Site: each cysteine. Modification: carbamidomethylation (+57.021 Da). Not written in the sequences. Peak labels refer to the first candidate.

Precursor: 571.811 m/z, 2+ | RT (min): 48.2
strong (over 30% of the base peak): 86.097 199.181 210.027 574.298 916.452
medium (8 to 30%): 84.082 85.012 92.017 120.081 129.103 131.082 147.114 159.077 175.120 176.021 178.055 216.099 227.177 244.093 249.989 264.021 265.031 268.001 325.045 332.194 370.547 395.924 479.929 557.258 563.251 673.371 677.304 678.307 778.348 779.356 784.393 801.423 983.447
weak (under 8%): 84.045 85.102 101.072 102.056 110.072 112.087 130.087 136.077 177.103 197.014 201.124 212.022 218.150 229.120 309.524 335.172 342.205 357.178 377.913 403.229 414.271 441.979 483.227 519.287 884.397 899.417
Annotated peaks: [(84.045, "imm(Q-NH3)"), (84.082, "imm(K-NH3)"), (86.097, "imm(L/I)"), (101.072, "imm(Q)"), (129.103, "y1-H2O"), (130.087, "y1-NH3"), (147.114, "y1"), (199.181, "a2"), (201.124, "y2-NH3"), (216.099, "internal-DQ-CO"), (218.150, "y2"), (227.177, "b2"), (229.120, "internal-LD"), (244.093, "internal-DQ"), (332.194, "y3"), (342.205, "b3"), (357.178, "internal-LDQ"), (403.229, "y4"), (574.298, "y6"), (673.371, "y7"), (784.393, "y8-NH3"), (801.423, "y8"), (899.417, "y9-NH3"), (916.452, "y9")]
Proposed sequence: LLDQVGNANAK (confident, 99%)
Formula: C48H83N15O17; Calculated mass: 1141.6091 Da; Matched intensity: 53%; Cleavages seen: 8 of 10; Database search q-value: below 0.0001; Precursor neutral mass: 1141.607 Da; Residues whose order the peaks leave open: G6-N7

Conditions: Digestion of the proteins employed trypsin. Spectra were acquired on Q Exactive.